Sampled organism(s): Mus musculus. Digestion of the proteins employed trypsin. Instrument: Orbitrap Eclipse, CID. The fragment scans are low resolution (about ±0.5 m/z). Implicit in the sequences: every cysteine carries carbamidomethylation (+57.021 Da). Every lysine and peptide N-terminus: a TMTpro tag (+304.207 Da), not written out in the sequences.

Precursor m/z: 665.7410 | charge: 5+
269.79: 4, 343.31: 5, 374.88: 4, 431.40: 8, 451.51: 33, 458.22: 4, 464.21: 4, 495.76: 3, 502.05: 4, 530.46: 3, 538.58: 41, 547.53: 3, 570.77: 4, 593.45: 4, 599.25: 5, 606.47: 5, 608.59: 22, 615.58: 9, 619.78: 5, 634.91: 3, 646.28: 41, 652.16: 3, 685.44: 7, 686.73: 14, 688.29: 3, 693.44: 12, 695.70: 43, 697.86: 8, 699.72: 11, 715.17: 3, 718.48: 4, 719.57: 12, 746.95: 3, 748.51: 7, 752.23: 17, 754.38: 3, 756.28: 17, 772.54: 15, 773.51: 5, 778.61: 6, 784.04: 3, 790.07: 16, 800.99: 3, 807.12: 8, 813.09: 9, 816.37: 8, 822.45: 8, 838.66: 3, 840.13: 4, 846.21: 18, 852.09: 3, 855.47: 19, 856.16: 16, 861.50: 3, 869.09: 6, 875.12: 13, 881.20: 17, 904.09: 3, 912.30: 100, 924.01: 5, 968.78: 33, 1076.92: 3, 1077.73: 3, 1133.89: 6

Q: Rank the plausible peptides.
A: ADQELMTYSHDNIICGITSVSFSK
Est. probability: 0.99
Alternative assignments: none

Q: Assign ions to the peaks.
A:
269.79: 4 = ?, 343.31: 5 = ?, 374.88: 4 = ?, 431.40: 8 = ?, 451.51: 33 = y1, 458.22: 4 = ?, 464.21: 4 = ?, 495.76: 3 = ?, 502.05: 4 = ?, 530.46: 3 = ?, 538.58: 41 = y2, 547.53: 3 = ?, 570.77: 4 = ?, 593.45: 4 = ?, 599.25: 5 = ?, 606.47: 5 = ?, 608.59: 22 = ?, 615.58: 9 = y9²⁺, 619.78: 5 = ?, 634.91: 3 = ?, 646.28: 41 = ?, 652.16: 3 = ?, 685.44: 7 = y3, 686.73: 14 = ?, 688.29: 3 = ?, 693.44: 12 = ?, 695.70: 43 = y10²⁺, 697.86: 8 = ?, 699.72: 11 = ?, 715.17: 3 = ?, 718.48: 4 = ?, 719.57: 12 = ?, 746.95: 3 = ?, 748.51: 7 = b4, 752.23: 17 = y11²⁺, 754.38: 3 = ?, 756.28: 17 = ?, 772.54: 15 = y4, 773.51: 5 = y4 M+1, 778.61: 6 = ?, 784.04: 3 = ?, 790.07: 16 = ?, 800.99: 3 = ?, 807.12: 8 = ?, 813.09: 9 = ?, 816.37: 8 = ?, 822.45: 8 = y19³⁺, 838.66: 3 = ?, 840.13: 4 = ?, 846.21: 18 = ?, 852.09: 3 = ?, 855.47: 19 = b12²⁺, 856.16: 16 = ?, 861.50: 3 = b5, 869.09: 6 = ?, 875.12: 13 = ?, 881.20: 17 = ?, 904.09: 3 = ?, 912.30: 100 = b13²⁺, 924.01: 5 = ?, 968.78: 33 = b14²⁺, 1076.92: 3 = ?, 1077.73: 3 = ?, 1133.89: 6 = b17²⁺

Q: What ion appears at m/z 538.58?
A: m/z 538.58 is labelled y2, which refers to the last 2 residues (SK), charge 1+.